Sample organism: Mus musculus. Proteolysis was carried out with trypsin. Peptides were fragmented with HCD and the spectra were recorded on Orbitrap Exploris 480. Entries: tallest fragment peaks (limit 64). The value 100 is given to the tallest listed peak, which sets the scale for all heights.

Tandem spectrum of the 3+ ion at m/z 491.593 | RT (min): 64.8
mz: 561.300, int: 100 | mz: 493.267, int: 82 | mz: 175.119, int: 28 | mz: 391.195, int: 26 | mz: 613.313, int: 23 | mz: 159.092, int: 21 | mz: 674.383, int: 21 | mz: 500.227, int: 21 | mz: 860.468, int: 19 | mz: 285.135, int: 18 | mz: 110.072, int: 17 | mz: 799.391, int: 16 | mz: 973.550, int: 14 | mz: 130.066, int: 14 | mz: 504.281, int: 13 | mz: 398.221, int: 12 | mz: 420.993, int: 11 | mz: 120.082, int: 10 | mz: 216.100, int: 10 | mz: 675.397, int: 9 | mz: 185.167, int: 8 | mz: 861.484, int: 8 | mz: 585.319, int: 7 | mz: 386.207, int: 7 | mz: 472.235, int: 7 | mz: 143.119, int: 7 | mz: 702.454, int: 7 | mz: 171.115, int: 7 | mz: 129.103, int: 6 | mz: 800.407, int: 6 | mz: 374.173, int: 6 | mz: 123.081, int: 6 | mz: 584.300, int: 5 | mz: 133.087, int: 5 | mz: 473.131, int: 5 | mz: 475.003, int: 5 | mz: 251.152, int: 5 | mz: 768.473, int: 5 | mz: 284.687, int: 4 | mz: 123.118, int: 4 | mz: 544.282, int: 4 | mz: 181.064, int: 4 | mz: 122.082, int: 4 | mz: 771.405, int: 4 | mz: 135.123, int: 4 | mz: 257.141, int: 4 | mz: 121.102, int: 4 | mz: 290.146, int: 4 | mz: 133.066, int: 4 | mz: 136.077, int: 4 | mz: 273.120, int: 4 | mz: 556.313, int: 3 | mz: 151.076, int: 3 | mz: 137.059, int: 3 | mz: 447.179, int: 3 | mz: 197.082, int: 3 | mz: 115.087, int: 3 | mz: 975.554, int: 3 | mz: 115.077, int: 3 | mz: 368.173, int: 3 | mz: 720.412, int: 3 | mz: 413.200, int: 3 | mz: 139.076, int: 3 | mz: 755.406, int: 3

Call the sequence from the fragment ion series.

Precursor record: m/z 491.593 | charge 3+ | neutral mass 1471.757 Da.

y series, read from the C-terminus, beginning at water plus a proton (19.018):
y1 175.119: +156.101 = R
y2 290.146: +115.027 = D
y3 391.195: +101.049 = T
y4 504.281: +113.086 = L/I
y5 561.300: +57.019 = G
y6 674.383: +113.083 = L/I
y7 860.468: +186.085 = W
y8 973.550: +113.082 = L/I
Subtracting the last y ion from MH+: 499.21 = an open gap

b ions: N-terminus first, starting mass one proton (1.007):
b2 216.100: +215.093 = maybe N + T, or Q + S; order not shown
b4 500.227: +284.127 = maybe F + H; order not shown
b5 613.313: +113.086 = L/I
b6 799.391: +186.078 = W

Putting the steps together: [gap 215.093][gap 284.127]LWLGLTDR. This is not a full sequence. L = Leu or Ile.

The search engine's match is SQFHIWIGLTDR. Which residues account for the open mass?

215.093 Da is SQ, whose residues add up to 215.091.
284.127 Da is FH, whose residues add up to 284.127.
Calculated mass 1471.757 Da; observed 1471.757 Da.

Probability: 0.99
Assigned peaks: 110.072 H immonium; 120.082 F immonium; 143.119 internal IG-CO; 159.092 W immonium; 171.115 internal IG; 175.119 y1; 216.100 b2; 251.152 internal HI; 257.141 internal FH-CO; 273.120 y2-NH3; 285.135 internal FH; 290.146 y2; 374.173 y3-NH3; 391.195 y3; 398.221 internal FHI; 472.235 a4; 500.227 b4; 504.281 y4; 544.282 y5-NH3; 561.300 y5; 584.300 internal FHIW; 585.319 a5; 613.313 b5; 674.383 y6; 799.391 b6; 860.468 y7; 973.550 y8